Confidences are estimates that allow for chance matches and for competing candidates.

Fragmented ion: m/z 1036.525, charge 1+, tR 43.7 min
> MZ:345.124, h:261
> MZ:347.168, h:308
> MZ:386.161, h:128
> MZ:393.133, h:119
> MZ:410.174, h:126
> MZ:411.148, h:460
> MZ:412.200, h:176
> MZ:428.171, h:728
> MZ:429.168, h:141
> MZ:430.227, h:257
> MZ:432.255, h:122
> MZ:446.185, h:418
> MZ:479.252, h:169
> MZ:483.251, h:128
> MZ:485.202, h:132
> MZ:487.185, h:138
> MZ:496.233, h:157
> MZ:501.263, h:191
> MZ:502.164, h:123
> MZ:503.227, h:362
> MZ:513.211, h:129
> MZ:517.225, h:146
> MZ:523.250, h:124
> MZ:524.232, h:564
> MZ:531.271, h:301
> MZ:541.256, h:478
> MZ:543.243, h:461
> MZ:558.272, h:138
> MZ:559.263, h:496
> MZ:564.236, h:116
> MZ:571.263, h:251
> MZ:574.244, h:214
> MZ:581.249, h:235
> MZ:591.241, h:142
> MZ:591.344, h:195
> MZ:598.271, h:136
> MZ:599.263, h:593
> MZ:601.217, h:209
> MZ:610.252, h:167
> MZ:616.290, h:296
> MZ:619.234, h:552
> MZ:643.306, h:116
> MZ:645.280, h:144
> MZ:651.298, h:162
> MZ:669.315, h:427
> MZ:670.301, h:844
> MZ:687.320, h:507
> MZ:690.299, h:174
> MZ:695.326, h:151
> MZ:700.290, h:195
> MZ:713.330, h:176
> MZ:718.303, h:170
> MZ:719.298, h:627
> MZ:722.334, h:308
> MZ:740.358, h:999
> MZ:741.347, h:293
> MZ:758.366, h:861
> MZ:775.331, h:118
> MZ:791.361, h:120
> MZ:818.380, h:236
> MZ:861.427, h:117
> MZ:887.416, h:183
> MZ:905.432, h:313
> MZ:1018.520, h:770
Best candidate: QESTIGAAFL [near certain, 99%]
PTMs: none; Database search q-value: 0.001; Stretches of unproven order: Q1-T4
Ion assignments: 591.344 = y6, 446.185 = b4, 559.263 = b5, 616.290 = b6, 687.320 = b7, 758.366 = b8, 905.432 = b9, 541.256 = b5-H2O, 598.271 = b6-H2O, 599.263 = b6-NH3, 669.315 = b7-H2O, 670.301 = b7-NH3, 740.358 = b8-H2O, 741.347 = b8-NH3, 887.416 = b9-H2O, 531.271 = a5, 1018.520 = precursor-H2O, 347.168 = int(GAAF)

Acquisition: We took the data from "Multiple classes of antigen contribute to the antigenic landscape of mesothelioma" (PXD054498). Taxon: Homo sapiens. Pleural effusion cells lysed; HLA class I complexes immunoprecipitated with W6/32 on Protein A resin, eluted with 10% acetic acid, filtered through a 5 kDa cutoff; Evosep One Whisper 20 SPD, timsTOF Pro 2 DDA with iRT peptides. Conditions of this sample: material: pleural effusion cells; clinical group: epithelioid malignant pleural mesothelioma; extract: HLA class I peptides (W6/32 immunoprecipitation). Peptides analyzed as is, no protease digest. Data were collected on Bruker Daltonics timsTOF series.